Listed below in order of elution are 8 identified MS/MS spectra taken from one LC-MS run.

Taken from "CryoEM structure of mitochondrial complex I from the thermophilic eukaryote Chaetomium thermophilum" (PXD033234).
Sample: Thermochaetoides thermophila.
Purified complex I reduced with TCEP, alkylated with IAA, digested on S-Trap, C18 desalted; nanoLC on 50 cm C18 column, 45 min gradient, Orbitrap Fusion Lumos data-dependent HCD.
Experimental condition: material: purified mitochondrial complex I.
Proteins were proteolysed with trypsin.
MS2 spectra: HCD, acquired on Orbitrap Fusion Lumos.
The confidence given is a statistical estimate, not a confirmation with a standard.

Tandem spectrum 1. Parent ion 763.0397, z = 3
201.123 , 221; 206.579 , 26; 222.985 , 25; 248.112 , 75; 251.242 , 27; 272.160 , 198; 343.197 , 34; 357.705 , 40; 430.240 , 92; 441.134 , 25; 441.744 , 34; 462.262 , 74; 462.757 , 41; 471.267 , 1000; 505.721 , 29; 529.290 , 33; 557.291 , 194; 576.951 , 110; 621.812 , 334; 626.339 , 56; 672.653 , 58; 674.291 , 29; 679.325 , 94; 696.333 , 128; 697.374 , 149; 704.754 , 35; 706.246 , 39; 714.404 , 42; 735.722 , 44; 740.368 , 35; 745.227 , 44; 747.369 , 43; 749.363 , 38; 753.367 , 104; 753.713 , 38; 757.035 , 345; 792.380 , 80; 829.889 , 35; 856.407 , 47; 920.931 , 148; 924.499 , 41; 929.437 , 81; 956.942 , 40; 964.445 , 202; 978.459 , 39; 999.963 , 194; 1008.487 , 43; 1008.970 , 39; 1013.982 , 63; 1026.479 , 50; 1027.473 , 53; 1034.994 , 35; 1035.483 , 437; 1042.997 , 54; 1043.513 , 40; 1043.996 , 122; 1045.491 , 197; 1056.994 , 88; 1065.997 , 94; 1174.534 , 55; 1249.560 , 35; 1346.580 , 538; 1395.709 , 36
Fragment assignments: [(201.12, "b2"), (272.16, "b3"), (343.20, "b4"), (357.71, "y7²⁺"), (430.24, "y4"), (462.26, "y9-H2O²⁺"), (462.76, "y9-NH3²⁺"), (471.27, "y9²⁺"), (557.29, "y11²⁺"), (621.81, "y12²⁺"), (626.34, "y6-NH3"), (672.65, "y19³⁺"), (679.33, "y13²⁺"), (696.33, "y20³⁺"), (697.37, "y7-NH3"), (714.40, "y7"), (757.04, "p-H2O³⁺"), (792.38, "y15-NH3²⁺"), (856.41, "y16-NH3²⁺"), (920.93, "b18-NH3²⁺"), (924.50, "y9-NH3"), (929.44, "b18²⁺"), (964.45, "y18-NH3²⁺"), (999.96, "y19-NH3²⁺"), (1027.47, "b10-H2O"), (1034.99, "y20-H2O²⁺"), (1035.48, "y20-NH3²⁺"), (1044.00, "y20²⁺"), (1045.49, "b10"), (1056.99, "b21²⁺"), (1174.53, "b11"), (1346.58, "b13")]
Peptide call: SIAASEQSRDEGDQVAGRPASR (very likely, 90%)
Molecular formula: C90H151N33O37; Bond coverage: 10 of 21; Protein match: Uncharacterized protein (CTHT_0054260, G0SBP0); Residues: 680-701; Species: Chaetomium thermophilum

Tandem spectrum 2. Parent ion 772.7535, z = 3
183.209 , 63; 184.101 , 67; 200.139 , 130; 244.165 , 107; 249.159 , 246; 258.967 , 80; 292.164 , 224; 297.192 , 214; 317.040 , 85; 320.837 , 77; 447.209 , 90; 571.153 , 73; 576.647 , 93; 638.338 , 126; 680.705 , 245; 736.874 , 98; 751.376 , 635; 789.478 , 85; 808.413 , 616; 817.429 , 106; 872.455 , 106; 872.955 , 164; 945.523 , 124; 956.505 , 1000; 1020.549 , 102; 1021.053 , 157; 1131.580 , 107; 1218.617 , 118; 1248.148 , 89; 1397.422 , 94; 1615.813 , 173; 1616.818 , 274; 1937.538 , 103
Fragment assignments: [(200.14, "AK internal"), (249.16, "a2"), (292.16, "YK internal"), (297.19, "KPA internal"), (680.71, "y18³⁺"), (751.38, "y13-NH3²⁺"), (808.41, "y14²⁺"), (817.43, "y6"), (872.46, "y15²⁺"), (872.96, "y15²⁺ M+1"), (945.52, "y7"), (956.51, "y17²⁺"), (1020.55, "y18²⁺"), (1021.05, "y18²⁺ M+1"), (1131.58, "y9"), (1218.62, "y10"), (1615.81, "y14"), (1616.82, "y14 M+1")]
Peptide call: IYKPAKPATQSGEKNTQLWR (very likely, 90%)
Molecular formula: C104H166N30O30; Bond coverage: 8 of 19; Protein match: NADH dehydrogenase [ubiquinone] iron-sulfur protein 4, mitochondrial (CTHT_0039340, G0S3Y7); Residues: 109-128; Species: Chaetomium thermophilum

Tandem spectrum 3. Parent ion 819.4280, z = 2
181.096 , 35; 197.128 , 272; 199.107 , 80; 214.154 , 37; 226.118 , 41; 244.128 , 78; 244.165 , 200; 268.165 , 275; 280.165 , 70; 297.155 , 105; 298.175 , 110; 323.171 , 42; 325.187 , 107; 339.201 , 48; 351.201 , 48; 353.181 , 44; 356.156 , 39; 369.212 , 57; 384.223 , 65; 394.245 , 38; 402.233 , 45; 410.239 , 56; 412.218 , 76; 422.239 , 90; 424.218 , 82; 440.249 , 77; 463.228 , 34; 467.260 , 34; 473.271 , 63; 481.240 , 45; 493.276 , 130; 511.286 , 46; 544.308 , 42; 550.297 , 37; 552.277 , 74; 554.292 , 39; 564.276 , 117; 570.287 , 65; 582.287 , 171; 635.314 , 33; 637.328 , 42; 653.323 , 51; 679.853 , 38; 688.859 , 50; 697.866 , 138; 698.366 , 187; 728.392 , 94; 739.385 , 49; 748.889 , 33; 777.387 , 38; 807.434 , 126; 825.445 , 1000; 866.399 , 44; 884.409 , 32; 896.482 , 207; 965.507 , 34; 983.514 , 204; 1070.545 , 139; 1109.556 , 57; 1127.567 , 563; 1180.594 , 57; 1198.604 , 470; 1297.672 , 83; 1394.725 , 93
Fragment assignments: [(181.10, "TP-H2O internal"), (197.13, "PV internal"), (199.11, "TP internal"), (226.12, "b3-H2O"), (244.13, "b3"), (244.17, "y2"), (268.17, "PVA internal"), (280.17, "TPV-H2O internal"), (298.18, "TPV internal"), (323.17, "b4-H2O"), (325.19, "PVAG internal"), (353.18, "SAPP internal"), (369.21, "ATPV internal"), (384.22, "y4-H2O"), (402.23, "y4"), (412.22, "PVAGS internal"), (422.24, "b5-H2O"), (424.22, "PPSAA internal"), (440.25, "b5"), (473.27, "y5"), (481.24, "PPSAAG internal"), (493.28, "b6-H2O"), (511.29, "b6"), (544.31, "y6"), (550.30, "b7-H2O"), (637.33, "b8-H2O"), (688.86, "y16-H2O²⁺"), (697.87, "y16²⁺"), (698.37, "y16²⁺ M+1"), (728.39, "y8"), (739.39, "y17-H2O²⁺"), (807.43, "y9-H2O"), (825.45, "y9"), (896.48, "y10"), (965.51, "y11-H2O"), (983.51, "y11"), (1070.55, "y12"), (1109.56, "y13-H2O"), (1127.57, "y13"), (1180.59, "y14-H2O"), (1198.60, "y14"), (1297.67, "y15"), (1394.73, "y16")]
Peptide call: AATPVAGSSAPPSAAGTPK (near certain, 99%)
Molecular formula: C70H116N20O25; Bond coverage: 13 of 18; Protein match: Putative exocyst complex component sec3 protein (CTHT_0043330, G0S8T7); Residues: 423-441; Species: Chaetomium thermophilum

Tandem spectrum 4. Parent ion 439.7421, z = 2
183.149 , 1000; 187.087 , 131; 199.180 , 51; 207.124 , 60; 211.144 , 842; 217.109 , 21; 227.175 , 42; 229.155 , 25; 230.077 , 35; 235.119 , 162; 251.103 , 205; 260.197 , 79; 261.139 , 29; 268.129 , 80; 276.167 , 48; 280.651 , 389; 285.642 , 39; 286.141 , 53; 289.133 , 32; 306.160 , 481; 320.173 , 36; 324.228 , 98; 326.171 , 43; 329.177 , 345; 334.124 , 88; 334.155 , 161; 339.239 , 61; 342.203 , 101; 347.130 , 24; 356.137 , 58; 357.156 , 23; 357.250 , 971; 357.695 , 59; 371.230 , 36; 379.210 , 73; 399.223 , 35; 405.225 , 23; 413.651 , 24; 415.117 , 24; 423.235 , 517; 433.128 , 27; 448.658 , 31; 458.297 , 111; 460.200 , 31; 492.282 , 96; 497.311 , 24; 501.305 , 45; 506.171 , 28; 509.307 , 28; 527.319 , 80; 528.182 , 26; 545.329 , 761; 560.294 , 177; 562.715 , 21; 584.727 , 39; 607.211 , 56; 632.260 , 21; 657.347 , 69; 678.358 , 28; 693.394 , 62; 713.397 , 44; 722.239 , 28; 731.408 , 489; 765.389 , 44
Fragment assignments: [(260.20, "y2"), (268.13, "STP-H2O internal"), (286.14, "STP internal"), (306.16, "a2"), (334.16, "b2"), (339.24, "y3-H2O"), (357.25, "y3"), (357.70, "y6-NH3²⁺"), (399.22, "STPL internal"), (458.30, "y4"), (527.32, "y5-H2O"), (545.33, "y5"), (713.40, "y6-H2O"), (731.41, "y6")]
Peptide call: FWSTPLK (near certain, 99%)
Molecular formula: C44H63N9O10; Bond coverage: 5 of 6; Protein match: NADH-ubiquinone oxidoreductase 9.5 kDa subunit (CTHT_0008140, G0RZZ2); Residues: 8-14; Species: Chaetomium thermophilum

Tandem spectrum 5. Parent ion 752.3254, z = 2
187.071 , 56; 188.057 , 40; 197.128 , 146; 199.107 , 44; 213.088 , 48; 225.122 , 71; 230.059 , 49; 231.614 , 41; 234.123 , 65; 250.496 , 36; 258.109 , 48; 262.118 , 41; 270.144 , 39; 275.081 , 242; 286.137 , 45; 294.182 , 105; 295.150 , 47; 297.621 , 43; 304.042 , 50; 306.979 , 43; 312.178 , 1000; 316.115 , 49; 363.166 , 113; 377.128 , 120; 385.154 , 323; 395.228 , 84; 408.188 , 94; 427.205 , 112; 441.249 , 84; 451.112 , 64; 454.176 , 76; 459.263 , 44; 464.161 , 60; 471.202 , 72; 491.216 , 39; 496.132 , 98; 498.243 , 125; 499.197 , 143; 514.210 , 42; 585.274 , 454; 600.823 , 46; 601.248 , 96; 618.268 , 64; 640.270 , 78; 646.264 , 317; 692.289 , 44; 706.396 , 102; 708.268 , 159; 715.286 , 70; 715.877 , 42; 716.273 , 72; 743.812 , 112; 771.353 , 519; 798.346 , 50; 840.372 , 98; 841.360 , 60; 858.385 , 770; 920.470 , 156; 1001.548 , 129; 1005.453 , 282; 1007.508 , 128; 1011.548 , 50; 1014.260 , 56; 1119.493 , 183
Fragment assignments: [(187.07, "AD internal"), (197.13, "a2"), (225.12, "b2"), (234.12, "NF-CO internal"), (262.12, "NF internal"), (275.08, "C(+57.02)N internal"), (295.15, "y2-NH3"), (312.18, "y2"), (385.15, "b3"), (427.21, "y3"), (471.20, "a4"), (498.24, "y4"), (499.20, "b4"), (585.27, "y5"), (618.27, "a5"), (640.27, "y10²⁺"), (646.26, "b5"), (715.29, "b6-H2O"), (716.27, "b6-NH3"), (743.81, "p-NH3²⁺"), (771.35, "y6"), (840.37, "y7-H2O"), (841.36, "y7-NH3"), (858.39, "y7"), (1005.45, "y8"), (1119.49, "y9")]
Peptide call: (-17.03)-QIC(+57.02)NFSWSADHR (near certain, 99%)
Molecular formula: C65H90N20O20S; Bond coverage: 9 of 11; Protein match: Dihydrolipoamide acetyltransferase component of pyruvate dehydrogenase complex (CTHT_0009610, G0S0D3); Residues: 472-483; Species: Chaetomium thermophilum

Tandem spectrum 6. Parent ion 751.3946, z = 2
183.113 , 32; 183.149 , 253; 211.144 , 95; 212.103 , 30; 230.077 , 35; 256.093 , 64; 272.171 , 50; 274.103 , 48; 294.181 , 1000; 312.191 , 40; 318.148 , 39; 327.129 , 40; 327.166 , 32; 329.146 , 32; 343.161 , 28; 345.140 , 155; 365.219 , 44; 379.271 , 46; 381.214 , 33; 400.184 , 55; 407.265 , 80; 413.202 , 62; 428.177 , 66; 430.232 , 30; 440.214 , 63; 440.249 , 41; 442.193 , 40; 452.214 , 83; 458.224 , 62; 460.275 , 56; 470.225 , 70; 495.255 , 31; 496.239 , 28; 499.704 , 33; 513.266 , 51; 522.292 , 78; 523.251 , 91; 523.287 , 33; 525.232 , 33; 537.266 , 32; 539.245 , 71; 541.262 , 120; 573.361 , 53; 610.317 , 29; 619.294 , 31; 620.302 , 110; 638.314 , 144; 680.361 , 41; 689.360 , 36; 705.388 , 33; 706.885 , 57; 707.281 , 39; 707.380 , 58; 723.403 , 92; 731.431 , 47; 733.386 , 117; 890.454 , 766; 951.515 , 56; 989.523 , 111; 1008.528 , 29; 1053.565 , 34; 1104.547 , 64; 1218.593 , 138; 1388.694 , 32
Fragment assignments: [(272.17, "y2"), (329.15, "NDV internal"), (343.16, "IND internal"), (381.21, "b4-NH3"), (400.18, "GIND internal"), (495.26, "b5-H2O"), (496.24, "b5-NH3"), (513.27, "b5"), (619.29, "PYNML internal"), (890.45, "y7"), (989.52, "y8"), (1104.55, "y9"), (1218.59, "y10"), (1388.69, "y12")]
Peptide call: IGINDVPYNMLPR (near certain, 99%)
Molecular formula: C67H108N18O19S; Bond coverage: 6 of 12; Protein match: Putative rab guanyl-nucleotide exchange factor (CTHT_0000130, G0RXR6); Residues: 257-269; Species: Chaetomium thermophilum

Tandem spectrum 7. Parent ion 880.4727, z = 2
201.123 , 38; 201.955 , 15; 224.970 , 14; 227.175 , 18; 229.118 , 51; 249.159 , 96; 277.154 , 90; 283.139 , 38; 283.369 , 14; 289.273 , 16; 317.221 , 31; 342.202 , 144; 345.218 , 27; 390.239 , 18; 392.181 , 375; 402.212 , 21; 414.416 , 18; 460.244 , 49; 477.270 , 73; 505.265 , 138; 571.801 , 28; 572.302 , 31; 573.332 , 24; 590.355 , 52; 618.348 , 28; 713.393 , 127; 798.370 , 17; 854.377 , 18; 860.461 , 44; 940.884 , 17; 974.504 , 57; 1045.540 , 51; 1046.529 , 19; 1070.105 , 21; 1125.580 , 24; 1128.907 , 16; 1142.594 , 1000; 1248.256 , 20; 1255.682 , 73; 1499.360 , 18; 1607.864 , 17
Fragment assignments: [(201.12, "LD-CO internal"), (227.18, "LL internal"), (229.12, "LD internal"), (249.16, "a2"), (277.15, "b2"), (283.14, "PAN internal"), (342.20, "LDL internal"), (392.18, "b3"), (477.27, "a4"), (505.27, "b4"), (571.80, "y11²⁺"), (572.30, "y11²⁺ M+1"), (590.36, "a5"), (618.35, "b5"), (713.39, "y7"), (860.46, "y8"), (974.50, "y9"), (1045.54, "y10"), (1142.59, "y11"), (1255.68, "y12")]
Peptide call: YLDLLPANFPAAEVAR (near certain, 99%)
Molecular formula: C82H126N20O23; Bond coverage: 8 of 15; Protein match: Protein transport protein SEC31 (CTHT_0002660, G0RZE3); Residues: 765-780; Species: Chaetomium thermophilum

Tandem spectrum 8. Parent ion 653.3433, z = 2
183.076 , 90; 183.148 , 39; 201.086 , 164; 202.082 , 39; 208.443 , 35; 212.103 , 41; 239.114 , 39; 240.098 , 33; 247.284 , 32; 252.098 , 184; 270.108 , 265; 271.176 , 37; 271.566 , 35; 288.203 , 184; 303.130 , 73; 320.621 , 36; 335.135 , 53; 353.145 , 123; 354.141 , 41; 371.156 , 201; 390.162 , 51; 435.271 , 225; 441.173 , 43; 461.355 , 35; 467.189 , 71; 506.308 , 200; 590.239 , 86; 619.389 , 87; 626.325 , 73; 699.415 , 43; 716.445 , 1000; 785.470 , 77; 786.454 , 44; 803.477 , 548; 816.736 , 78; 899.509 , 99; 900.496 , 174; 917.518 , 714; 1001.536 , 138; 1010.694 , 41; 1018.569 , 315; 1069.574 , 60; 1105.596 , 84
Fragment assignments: [(183.08, "b2-H2O"), (201.09, "b2"), (202.08, "NS internal"), (270.11, "b3-H2O"), (271.18, "y2-NH3"), (288.20, "y2"), (303.13, "STN internal"), (371.16, "b4-H2O"), (390.16, "SSTN internal"), (435.27, "y3"), (506.31, "y4"), (590.24, "b6"), (619.39, "y5"), (699.42, "y6-NH3"), (716.45, "y6"), (785.47, "y7-H2O"), (786.45, "y7-NH3"), (803.48, "y7"), (899.51, "y8-H2O"), (900.50, "y8-NH3"), (917.52, "y8"), (1001.54, "y9-NH3"), (1018.57, "y9"), (1105.60, "y10")]
Peptide call: (+42.01)-ASSTNSPLAFLR (near certain, 99%)
Molecular formula: C57H92N16O19; Bond coverage: 9 of 11; Protein match: Translocase of outer membrane 40 kDa subunit (CTHT_0028620, G0S7S2); Residues: 2-13; Species: Chaetomium thermophilum